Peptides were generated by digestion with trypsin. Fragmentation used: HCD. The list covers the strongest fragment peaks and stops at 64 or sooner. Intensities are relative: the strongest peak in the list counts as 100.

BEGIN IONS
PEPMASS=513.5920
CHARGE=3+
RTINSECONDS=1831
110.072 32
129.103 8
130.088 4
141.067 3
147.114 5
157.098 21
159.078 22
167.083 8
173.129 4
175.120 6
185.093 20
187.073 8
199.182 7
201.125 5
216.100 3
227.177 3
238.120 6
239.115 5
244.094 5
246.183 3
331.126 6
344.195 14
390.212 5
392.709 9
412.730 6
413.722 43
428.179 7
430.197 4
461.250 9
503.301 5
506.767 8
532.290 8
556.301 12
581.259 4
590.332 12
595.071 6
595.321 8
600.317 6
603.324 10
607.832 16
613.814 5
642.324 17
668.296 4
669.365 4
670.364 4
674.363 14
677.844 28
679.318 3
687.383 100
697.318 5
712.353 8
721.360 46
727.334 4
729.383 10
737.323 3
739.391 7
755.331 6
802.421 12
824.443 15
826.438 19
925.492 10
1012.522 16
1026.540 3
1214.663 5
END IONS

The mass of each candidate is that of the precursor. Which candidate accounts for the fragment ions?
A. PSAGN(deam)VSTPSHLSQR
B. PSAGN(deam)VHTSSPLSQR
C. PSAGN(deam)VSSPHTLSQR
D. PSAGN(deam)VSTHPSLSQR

D
Series b and y, matched ions: 15 for A, 14 for B, 13 for C and 18 for D.

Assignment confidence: near certain, 99%
Matched peaks: y6 = 687.383, y14^2 = 721.360, Imm-H = 110.072, y13^2 = 677.844, internal-SA = 159.078, a2 = 157.098, b2 = 185.093, y12^2 = 642.324, y9 = 1012.522, y7 = 824.443, y6^2 = 344.195, y5 = 590.332, y10^2 = 556.301, y8 = 925.492, b2-H2O = 167.083, y9^2 = 506.767, y14-H2O^2 = 712.353, b5 = 428.179, y7^2 = 412.730, y1 = 175.120, internal-SAGN(deam) = 331.126, b3-H2O = 238.120, internal-AGN(deam) = 244.094, y3 = 390.212, internal-SL = 201.125, y11^2 = 613.814, y4 = 503.301, internal-TH = 239.115, b8-H2O = 697.318, internal-SL-CO = 173.129, internal-SA-H2O = 141.067, internal-SQ = 216.100